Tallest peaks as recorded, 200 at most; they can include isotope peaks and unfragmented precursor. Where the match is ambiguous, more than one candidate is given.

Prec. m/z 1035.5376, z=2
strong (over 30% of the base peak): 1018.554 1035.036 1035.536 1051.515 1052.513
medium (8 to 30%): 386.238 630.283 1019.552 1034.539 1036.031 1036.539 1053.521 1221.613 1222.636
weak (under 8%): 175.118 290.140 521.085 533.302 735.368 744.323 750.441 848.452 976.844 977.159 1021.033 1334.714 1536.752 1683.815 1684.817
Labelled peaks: 175.12 [y1]; 290.14 [y2]; 630.28 [y5]; 744.32 [y6]; 1051.52 [y9]; 1221.61 [y11]; 1334.71 [y12]; 1536.75 [y14]; 1683.82 [y15]; 386.24 [b4]; 533.30 [b5]; 735.37 [b7]; 848.45 [b8]; 1018.55 [b10]; 1035.04 [prec^2]; 1019.55 [b10 M+1]; 1035.54 [prec^2 M+1]; 1036.03 [prec^2 M+2]; 1036.54 [prec^2 M+3]; 1052.51 [y9 M+1]; 1053.52 [y9 M+2]; 1684.82 [y15 M+1]
Match: SGKLFSDIGLPPINPQDDR as its M+1 isotope (very likely, 90%)
Mods: none | Chemical formula: C91H145N25O30 | Intensity explained: 87% | Precursor neutral mass: 2069.061 Da (M+1 peak) | Order not shown by the fragments: S1-L4, S6-D7, G9-L10, P11-I13, P15-D17

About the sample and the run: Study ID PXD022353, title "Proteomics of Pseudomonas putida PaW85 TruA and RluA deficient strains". The origin of the sample is Pseudomonas putida KT2440. Conditions of this sample: strain: PaW85 (KT2440 isogenic); material: whole cells; genotype: wild type; medium: M9 glucose + casamino acids; time: mid-log phase. The proteins were cleaved with trypsin. The mass spectrometer was LTQ Orbitrap XL.